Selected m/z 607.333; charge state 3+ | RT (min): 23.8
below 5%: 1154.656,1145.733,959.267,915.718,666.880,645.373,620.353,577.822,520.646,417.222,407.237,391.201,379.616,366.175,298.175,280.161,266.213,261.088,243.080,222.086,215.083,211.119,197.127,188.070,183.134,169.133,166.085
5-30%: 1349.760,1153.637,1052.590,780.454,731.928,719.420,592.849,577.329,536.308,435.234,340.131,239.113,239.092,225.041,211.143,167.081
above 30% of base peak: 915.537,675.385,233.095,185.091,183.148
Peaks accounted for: y1 (166.085); PV-CO internal (169.133); PL-CO internal (183.148); PV internal (197.127); TH-CO internal (211.119); PL internal (211.143); a2 (233.095); TH internal (239.113); b2-H2O (243.080); b2 (261.088); PVT internal (298.175); b3-H2O (340.131); PVTH internal (435.234); y10 2+ (577.329); y5 (620.353); PLPVTH internal (645.373); y12-NH3 2+ (666.880); y12 2+ (675.385); y6 (719.420); y13 2+ (731.928); y14 2+ (780.454); y8 (915.537); y9 (1052.590); y10 (1153.637); y12 (1349.760)
Plausible peptides:
  EMPLPVTHPVVRNALF, 99%
Chemical formula: C84H134N22O21S
Matched intensity: 75%
From protein: Alpha-2-macroglobulin (A2M, Q7SIH1)
Location: 1148-1163
Protein's organism: Bos taurus
Order not fixed by the main ion series: E1-M2, P5-V6, P9-V10, R12-L15

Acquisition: Species of origin: Mus musculus. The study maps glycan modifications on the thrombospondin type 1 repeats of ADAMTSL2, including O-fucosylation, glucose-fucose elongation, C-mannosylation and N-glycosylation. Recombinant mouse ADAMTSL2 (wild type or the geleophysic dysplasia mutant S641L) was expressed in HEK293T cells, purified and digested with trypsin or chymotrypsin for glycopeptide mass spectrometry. The protease here was chymotrypsin. The measurements used Q Exactive as the mass spectrometer and HCD for fragmentation.